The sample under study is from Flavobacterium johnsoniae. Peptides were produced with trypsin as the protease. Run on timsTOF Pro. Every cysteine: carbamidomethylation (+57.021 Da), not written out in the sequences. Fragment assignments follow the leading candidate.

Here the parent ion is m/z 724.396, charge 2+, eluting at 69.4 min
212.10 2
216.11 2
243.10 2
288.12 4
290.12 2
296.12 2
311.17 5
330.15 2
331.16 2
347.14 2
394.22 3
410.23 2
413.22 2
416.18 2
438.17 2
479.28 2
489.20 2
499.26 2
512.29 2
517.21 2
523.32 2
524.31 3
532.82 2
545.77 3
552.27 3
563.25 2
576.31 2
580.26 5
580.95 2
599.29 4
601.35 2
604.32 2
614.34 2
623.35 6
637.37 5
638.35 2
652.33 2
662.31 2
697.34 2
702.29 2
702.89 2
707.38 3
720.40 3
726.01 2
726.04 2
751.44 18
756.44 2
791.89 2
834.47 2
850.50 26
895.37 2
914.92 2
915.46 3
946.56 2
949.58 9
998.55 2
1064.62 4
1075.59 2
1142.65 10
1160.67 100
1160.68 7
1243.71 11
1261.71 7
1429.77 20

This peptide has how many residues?
Length: 13 residues.

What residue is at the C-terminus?
That is lysine (K).

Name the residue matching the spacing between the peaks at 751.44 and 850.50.
The spacing comes out at 99.06. That corresponds to valine (V), residue mass 99.07.

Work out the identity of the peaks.
524.31 -> y4, 638.35 -> y5, 751.44 -> y6, 850.50 -> y7, 949.58 -> y8, 1160.67 -> y10, 1261.71 -> y11, 288.12 -> b3, 697.34 -> b7, 1142.65 -> y10-H2O, 1243.71 -> y11-H2O, 580.26 -> b6-H2O, 212.10 -> internal PN, 311.17 -> internal PNV, 523.32 -> internal PNVVL, 637.37 -> internal PNVVLN

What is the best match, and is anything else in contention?
- DATPNVVLNTLYK (99%)

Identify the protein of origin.
DNA gyrase subunit A (gyrA, A0A1J7BSC7), residues 307 to 319.

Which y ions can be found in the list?
y4, y5, y6, y7, y8, y10 and y11.

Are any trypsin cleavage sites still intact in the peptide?
Count: 0.

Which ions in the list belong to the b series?
b3 and b7.